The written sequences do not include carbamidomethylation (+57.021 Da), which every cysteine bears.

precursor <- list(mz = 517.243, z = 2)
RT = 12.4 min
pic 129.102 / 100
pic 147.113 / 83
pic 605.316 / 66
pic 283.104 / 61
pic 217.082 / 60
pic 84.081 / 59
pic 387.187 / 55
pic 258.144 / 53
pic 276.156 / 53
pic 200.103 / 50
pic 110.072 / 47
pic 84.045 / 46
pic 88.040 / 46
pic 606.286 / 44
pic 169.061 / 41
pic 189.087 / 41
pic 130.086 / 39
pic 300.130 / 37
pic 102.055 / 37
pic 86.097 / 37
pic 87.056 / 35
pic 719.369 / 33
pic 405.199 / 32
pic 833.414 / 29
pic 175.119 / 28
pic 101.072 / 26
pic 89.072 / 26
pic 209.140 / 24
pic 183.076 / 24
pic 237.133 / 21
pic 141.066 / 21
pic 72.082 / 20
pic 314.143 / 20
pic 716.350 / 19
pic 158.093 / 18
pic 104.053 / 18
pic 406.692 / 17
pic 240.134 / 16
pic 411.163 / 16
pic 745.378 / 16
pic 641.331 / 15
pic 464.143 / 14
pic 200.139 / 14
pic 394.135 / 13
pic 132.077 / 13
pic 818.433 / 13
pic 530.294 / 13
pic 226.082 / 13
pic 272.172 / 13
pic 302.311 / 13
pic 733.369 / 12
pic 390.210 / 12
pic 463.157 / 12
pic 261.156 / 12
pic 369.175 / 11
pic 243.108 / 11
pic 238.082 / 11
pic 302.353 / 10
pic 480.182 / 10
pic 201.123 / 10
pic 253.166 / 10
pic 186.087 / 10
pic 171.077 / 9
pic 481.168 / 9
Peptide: EGNQSLEEK
Posterior probability: 0.99
Alternative assignments: nothing close
Formula: C41H68N12O19 | Theoretical neutral mass: 1032.4724 Da | Bonds covered: 5 of 8 | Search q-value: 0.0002 | Organism: Giardia duodenalis | Precursor neutral mass: 1032.471 Da | Order not fixed by the main ion series: E1-N3, S5-L6
Peak assignments:
pic 129.102 / 100 <y1-18>
pic 147.113 / 83 <y1>
pic 605.316 / 66 <y5>
pic 283.104 / 61 <b3-18>
pic 217.082 / 60 <none>
pic 84.081 / 59 <immonium K-17>
pic 387.187 / 55 <y3-18>
pic 258.144 / 53 <y2-18>
pic 276.156 / 53 <y2>
pic 200.103 / 50 <none>
pic 110.072 / 47 <none>
pic 84.045 / 46 <immonium E-18>
pic 88.040 / 46 <none>
pic 606.286 / 44 <none>
pic 169.061 / 41 <b2-18>
pic 189.087 / 41 <none>
pic 130.086 / 39 <y1-17>
pic 300.130 / 37 <int. GNQ>
pic 102.055 / 37 <a1>
pic 86.097 / 37 <immonium L/I>
pic 87.056 / 35 <immonium N>
pic 719.369 / 33 <none>
pic 405.199 / 32 <y3>
pic 833.414 / 29 <none>
pic 175.119 / 28 <none>
pic 101.072 / 26 <immonium Q>
pic 89.072 / 26 <none>
pic 209.140 / 24 <none>
pic 183.076 / 24 <none>
pic 237.133 / 21 <none>
pic 141.066 / 21 <none>
pic 72.082 / 20 <none>
pic 314.143 / 20 <none>
pic 716.350 / 19 <y6-17>
pic 158.093 / 18 <none>
pic 104.053 / 18 <none>
pic 406.692 / 17 <none>
pic 240.134 / 16 <none>
pic 411.163 / 16 <b4-18>
pic 745.378 / 16 <none>
pic 641.331 / 15 <none>
pic 464.143 / 14 <none>
pic 200.139 / 14 <none>
pic 394.135 / 13 <none>
pic 132.077 / 13 <none>
pic 818.433 / 13 <none>
pic 530.294 / 13 <none>
pic 226.082 / 13 <none>
pic 272.172 / 13 <none>
pic 302.311 / 13 <none>
pic 733.369 / 12 <y6>
pic 390.210 / 12 <none>
pic 463.157 / 12 <none>
pic 261.156 / 12 <none>
pic 369.175 / 11 <none>
pic 243.108 / 11 <none>
pic 238.082 / 11 <none>
pic 302.353 / 10 <none>
pic 480.182 / 10 <none>
pic 201.123 / 10 <none>
pic 253.166 / 10 <none>
pic 186.087 / 10 <none>
pic 171.077 / 9 <none>
pic 481.168 / 9 <none>

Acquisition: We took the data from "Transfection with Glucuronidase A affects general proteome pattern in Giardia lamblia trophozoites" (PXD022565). The sample was taken from Giardia duodenalis assemblage B. Recorded for this sample: strain: WBC6; material: trophozoites; genotype: wild type (untransfected); medium: modified TYI-S-33. Digested with trypsin. The instrument in this experiment was Q Exactive HF; ions were fragmented by HCD.